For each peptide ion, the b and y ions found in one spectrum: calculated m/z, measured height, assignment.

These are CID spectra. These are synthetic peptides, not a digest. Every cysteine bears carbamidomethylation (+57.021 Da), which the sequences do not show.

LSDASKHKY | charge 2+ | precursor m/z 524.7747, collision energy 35
{182.081, 3} [y1]
{201.123, 3} [b2]
{310.176, 11} [y2]
{316.150, 4} [b3]
{331.685, 1} [y5++]
{367.203, 4} [y6++]
{370.190, 1} [b7++]
{387.187, 3} [b4]
{424.717, 13} [y7++]
{434.238, 100} [b8++]
{447.235, 14} [y3]
{468.233, 20} [y8++]
{474.219, 3} [b5]
{575.330, 3} [y4]
{602.314, 10} [b6]
{662.362, 9} [y5]
{733.399, 7} [y6]
{739.373, 2} [b7]
{848.426, 8} [y7]
{867.468, 3} [b8]
{935.458, 2} [y8]

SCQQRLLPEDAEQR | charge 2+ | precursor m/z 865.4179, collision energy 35
{248.070, 1} [b2]
{303.178, 23} [y2]
{376.129, 1} [b3]
{422.693, 1} [y7++]
{432.220, 1} [y3]
{479.235, 1} [y8++]
{492.258, 1} [b8++]
{503.257, 73} [y4]
{504.187, 17} [b4]
{613.828, 2} [y10++]
{614.293, 1} [b10++]
{618.284, 14} [y5]
{660.288, 7} [b5]
{677.857, 1} [y11++]
{714.333, 1} [b12++]
{741.887, 2} [y12++]
{747.327, 1} [y6]
{773.372, 5} [b6]
{778.362, 1} [b13++]
{844.380, 39} [y7]
{886.456, 25} [b7]
{957.464, 9} [y8]
{983.509, 1} [b8]
{1070.548, 10} [y9]
{1112.552, 16} [b9]
{1227.579, 100} [b10]
{1298.616, 3} [b11]
{1354.707, 1} [y11]
{1427.658, 25} [b12]
{1555.717, 6} [b13]

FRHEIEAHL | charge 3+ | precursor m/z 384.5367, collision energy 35
{132.102, 25} [y1]
{135.084, 1} [y2++]
{221.121, 21} [b3++]
{235.124, 2} [y4++]
{269.161, 19} [y2]
{285.643, 64} [b4++]
{291.666, 11} [y5++]
{304.177, 16} [b2]
{340.198, 37} [y3]
{342.185, 57} [b5++]
{356.187, 9} [y6++]
{406.706, 29} [b6++]
{424.717, 17} [y7++]
{441.236, 50} [b3]
{442.225, 53} [b7++]
{469.241, 78} [y4]
{502.767, 19} [y8++]
{510.754, 100} [b8++]
{570.278, 36} [b4]
{582.325, 34} [y5]
{683.362, 3} [b5]
{711.367, 7} [y6]
{812.405, 5} [b6]
{848.426, 1} [y7]
{883.442, 19} [b7]

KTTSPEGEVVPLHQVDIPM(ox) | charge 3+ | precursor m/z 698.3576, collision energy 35
{230.150, 1} [b2]
{258.145, 1} [b5++]
{263.106, 25} [y2]
{322.666, 1} [b6++]
{331.198, 1} [b3]
{351.177, 1} [b7++]
{376.190, 1} [y3]
{415.698, 1} [b8++]
{418.230, 1} [b4]
{428.205, 1} [y7++]
{465.232, 1} [b9++]
{491.217, 1} [y4]
{514.767, 1} [b10++]
{515.282, 1} [b5]
{533.273, 2} [y9++]
{563.293, 1} [b11++]
{582.808, 1} [y10++]
{590.285, 1} [y5]
{619.835, 1} [b12++]
{632.342, 1} [y11++]
{644.325, 1} [b6]
{688.364, 1} [b13++]
{701.346, 1} [b7]
{718.344, 1} [y6]
{725.374, 1} [y13++]
{752.394, 1} [b14++]
{789.895, 1} [y14++]
{801.928, 4} [b15++]
{830.389, 1} [b8]
{855.403, 1} [y7]
{859.441, 7} [b16++]
{881.938, 1} [y16++]
{915.983, 100} [b17++]
{929.457, 1} [b9]
{932.461, 1} [y17++]
{964.510, 2} [b18++]
{968.487, 1} [y8]
{982.985, 1} [y18++]
{1028.526, 1} [b10]
{1065.540, 2} [y9]
{1125.579, 1} [b11]
{1164.608, 1} [y10]
{1238.663, 1} [b12]
{1375.722, 1} [b13]
{1392.719, 1} [y12]
{1602.849, 1} [b15]

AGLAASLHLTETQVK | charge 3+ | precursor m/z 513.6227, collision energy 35
{147.113, 1} [y1]
{187.624, 1} [y3++]
{242.150, 10} [b3]
{246.181, 1} [y2]
{302.669, 1} [y5++]
{313.187, 8} [b4]
{361.203, 1} [b8++]
{374.240, 1} [y3]
{384.224, 5} [b5]
{409.735, 1} [y7++]
{417.745, 1} [b9++]
{468.269, 3} [b10++]
{471.256, 45} [b6]
{475.287, 1} [y4]
{478.264, 3} [y8++]
{532.790, 1} [b11++]
{534.806, 6} [y9++]
{578.322, 17} [y10++]
{583.314, 1} [b12++]
{584.340, 1} [b7]
{604.330, 5} [y5]
{613.841, 47} [y11++]
{647.344, 1} [b13++]
{649.359, 100} [y12++]
{696.878, 1} [b14++]
{705.901, 21} [y13++]
{721.399, 1} [b8]
{734.412, 14} [y14++]
{818.462, 1} [y7]
{834.483, 1} [b9]
{935.531, 1} [b10]
{955.521, 1} [y8]
{1064.573, 1} [b11]